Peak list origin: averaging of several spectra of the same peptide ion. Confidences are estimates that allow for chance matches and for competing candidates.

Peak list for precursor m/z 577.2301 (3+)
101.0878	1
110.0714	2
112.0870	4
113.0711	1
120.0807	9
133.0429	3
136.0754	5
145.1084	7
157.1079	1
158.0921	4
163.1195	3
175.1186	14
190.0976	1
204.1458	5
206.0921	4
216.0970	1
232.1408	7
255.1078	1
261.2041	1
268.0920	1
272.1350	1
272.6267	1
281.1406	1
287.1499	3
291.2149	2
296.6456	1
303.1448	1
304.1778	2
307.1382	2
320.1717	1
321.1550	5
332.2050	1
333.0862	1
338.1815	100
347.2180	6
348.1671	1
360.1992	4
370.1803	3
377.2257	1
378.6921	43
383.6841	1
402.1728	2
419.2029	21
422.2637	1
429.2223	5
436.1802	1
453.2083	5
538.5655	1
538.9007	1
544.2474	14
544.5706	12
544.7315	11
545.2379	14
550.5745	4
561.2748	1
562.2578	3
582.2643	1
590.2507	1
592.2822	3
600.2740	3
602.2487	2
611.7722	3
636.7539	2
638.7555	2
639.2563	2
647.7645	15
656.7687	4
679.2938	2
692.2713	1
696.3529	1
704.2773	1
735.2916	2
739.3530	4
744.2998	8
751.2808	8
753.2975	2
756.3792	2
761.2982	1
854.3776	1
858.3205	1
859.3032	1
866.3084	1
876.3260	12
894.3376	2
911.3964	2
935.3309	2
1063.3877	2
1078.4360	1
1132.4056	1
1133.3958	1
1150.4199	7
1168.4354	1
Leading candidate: [iTRAQ4plex]-SQS[Phospho]DC[Carbamidomethyl]GDFRDYR (secure, 99%)
Modified residues: an iTRAQ 4-plex tag on the N-terminus, phosphorylation on S3 and carbamidomethylation on C5
Elemental formula: C64[13C]3H101N21[15N]O28PS
Theoretical neutral mass: 1728.6685 Da
Intensity explained: 76%
Cleavages seen: 8 of 11
From protein: CapZ-interacting protein (Rcsd1, Q3UZA1)
Location: 177-188
Species: Mus musculus
Ion assignments:
imm R-NH3 112.0870
imm F 120.0807
imm C(cam) 133.0429
imm Y 136.0754
whole tag 145.1084
y1-H2O 157.1079
y1-NH3 158.0921
y1 175.1186
a1 204.1458
b1 232.1408
internal-RD 272.1350
y4-NH3^2 296.6456
internal-FR 304.1778
y2-H2O 320.1717
y2-NH3 321.1550
a2 332.2050
internal-DC[Carbamidomethyl]G 333.0862
y2 338.1815
b2 360.1992
y5-NH3^2 370.1803
y5^2 378.6921
internal-DFR 419.2029
b3-H3PO4 429.2223
y3-NH3 436.1802
y3 453.2083
b4-H3PO4 544.2474
precursor-H3PO4^3 544.5706
y8^2 544.7315
y8^2 isotope 545.2379
internal-FRDY 582.2643
b9-H3PO4^2 590.2507
y4-NH3 592.2822
y9^2 602.2487
y10-H3PO4^2 636.7539
b10-H3PO4^2 647.7645
b5-H3PO4 704.2773
y5-NH3 739.3530
y5 756.3792
b6-H3PO4 761.2982
y6-NH3 854.3776
b7-H3PO4 876.3260
y7-NH3 911.3964

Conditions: Species of origin: Mus musculus. Fragmentation mode: HCD.